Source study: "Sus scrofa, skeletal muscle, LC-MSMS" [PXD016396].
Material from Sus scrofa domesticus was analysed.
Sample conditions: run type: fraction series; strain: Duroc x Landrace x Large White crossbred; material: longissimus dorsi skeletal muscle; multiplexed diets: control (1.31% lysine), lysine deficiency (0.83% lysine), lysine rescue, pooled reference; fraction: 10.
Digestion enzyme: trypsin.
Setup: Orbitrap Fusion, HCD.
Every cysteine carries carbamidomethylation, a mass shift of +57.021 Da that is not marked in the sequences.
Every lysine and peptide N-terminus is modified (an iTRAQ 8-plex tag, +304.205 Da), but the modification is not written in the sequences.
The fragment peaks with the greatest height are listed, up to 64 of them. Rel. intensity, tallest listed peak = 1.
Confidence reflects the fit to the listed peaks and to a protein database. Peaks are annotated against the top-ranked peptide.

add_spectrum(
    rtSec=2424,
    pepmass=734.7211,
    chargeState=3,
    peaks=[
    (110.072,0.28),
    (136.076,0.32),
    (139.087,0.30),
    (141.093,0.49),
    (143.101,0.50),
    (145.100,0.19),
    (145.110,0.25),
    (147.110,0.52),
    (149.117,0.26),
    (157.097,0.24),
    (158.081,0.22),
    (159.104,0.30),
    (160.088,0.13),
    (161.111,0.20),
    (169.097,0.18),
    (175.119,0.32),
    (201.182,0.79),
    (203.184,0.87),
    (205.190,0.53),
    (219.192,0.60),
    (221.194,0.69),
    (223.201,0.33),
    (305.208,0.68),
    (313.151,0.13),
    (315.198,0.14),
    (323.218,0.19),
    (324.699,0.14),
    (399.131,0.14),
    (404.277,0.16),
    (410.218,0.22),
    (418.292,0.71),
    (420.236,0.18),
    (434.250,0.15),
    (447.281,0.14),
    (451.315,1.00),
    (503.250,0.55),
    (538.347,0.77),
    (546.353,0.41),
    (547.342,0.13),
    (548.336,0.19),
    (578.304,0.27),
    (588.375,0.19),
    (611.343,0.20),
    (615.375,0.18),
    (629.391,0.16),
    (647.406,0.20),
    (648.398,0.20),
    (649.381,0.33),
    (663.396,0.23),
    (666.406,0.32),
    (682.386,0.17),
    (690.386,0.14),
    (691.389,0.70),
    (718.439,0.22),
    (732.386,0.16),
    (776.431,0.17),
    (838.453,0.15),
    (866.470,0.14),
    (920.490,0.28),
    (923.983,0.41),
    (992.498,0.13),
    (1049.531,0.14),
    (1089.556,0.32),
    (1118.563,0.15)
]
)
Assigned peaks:
451.315  y1 +K
611.343  y2 +C
682.386  y3 +A
420.236  b1 +D
578.304  b3 +TG
691.389  b4 +L
663.396  a4
305.208  cleaved tag
What it could be:
1. DTGLPLSTTSNEACK 90%
Modifications: only the fixed ones
Calculated monoisotopic mass: 2201.1459 Da
Precursor mass error: -2.0 ppm
Explained intensity: 17%
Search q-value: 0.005